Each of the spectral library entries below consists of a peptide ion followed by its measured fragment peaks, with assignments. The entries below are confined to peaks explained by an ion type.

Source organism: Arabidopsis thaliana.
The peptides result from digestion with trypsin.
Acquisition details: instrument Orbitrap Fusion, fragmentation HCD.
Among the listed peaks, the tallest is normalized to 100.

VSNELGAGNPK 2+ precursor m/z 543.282
86.097 11 imm L/I
87.056 24 imm N
130.087 6 y1-NH3
147.114 6 y1
159.115 32 a2
187.110 25 b2
202.085 18 internal SN
216.100 10 internal NE-CO
226.085 12 internal NE-H2O
226.158 13 y2-H2O
244.096 40 internal NE
244.169 69 y2
283.143 12 b3-H2O
301.155 13 b3
331.130 33 internal SNE
341.186 10 y3-NH3
357.181 14 internal NEL
358.213 11 y3
398.210 16 y4-NH3
415.236 23 y4
430.199 15 b4
444.215 11 internal SNEL
486.275 27 y5
656.383 100 y7
785.430 35 y8
899.472 36 y9
969.484 9 y10-NH3
986.504 32 y10
Est. probability: 0.99

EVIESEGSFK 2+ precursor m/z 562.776
84.044 3 imm E-H2O
84.080 6 imm K-NH3
86.096 92 imm L/I
102.055 8 a1
129.102 12 y1-H2O
130.086 12 y1-NH3
147.112 21 y1
185.165 4 internal VI-CO
201.123 90 a2
211.107 13 b2-H2O
213.159 4 internal VI
215.139 14 internal IE-CO
217.081 3 internal ES
229.118 37 b2
243.133 18 internal IE
294.181 14 y2
324.192 10 b3-H2O
381.213 7 y3
438.234 24 y4
439.714 5 y8-H2O++
448.721 5 y8++
549.268 5 y5-H2O
567.276 13 y5
636.299 5 y6-H2O
654.307 88 y6
765.337 33 y7-H2O
766.331 5 y7-NH3
783.349 100 y7
878.416 3 y8-H2O
896.432 69 y8
978.475 3 y9-NH3
Est. probability: 0.99

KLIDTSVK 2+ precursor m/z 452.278
84.081 100 imm K-NH3
86.096 14 imm L/I
101.107 5 a1
129.102 80 y1-H2O
130.086 17 y1-NH3
147.113 18 y1
214.192 3 a2
224.176 6 b2-H2O
225.160 4 b2-NH3
228.171 2 y2-H2O
242.187 4 b2
246.181 9 y2
330.166 2 internal IDT
333.214 8 y3
342.201 2 internal LID
355.270 2 b3
403.182 2 internal DTSV
417.196 3 internal IDTS
434.261 19 y4
443.766 12 parent-NH3++
549.289 14 y5
658.378 5 b6
662.373 43 y6
757.443 4 b7
775.457 33 y7
Est. probability: 0.99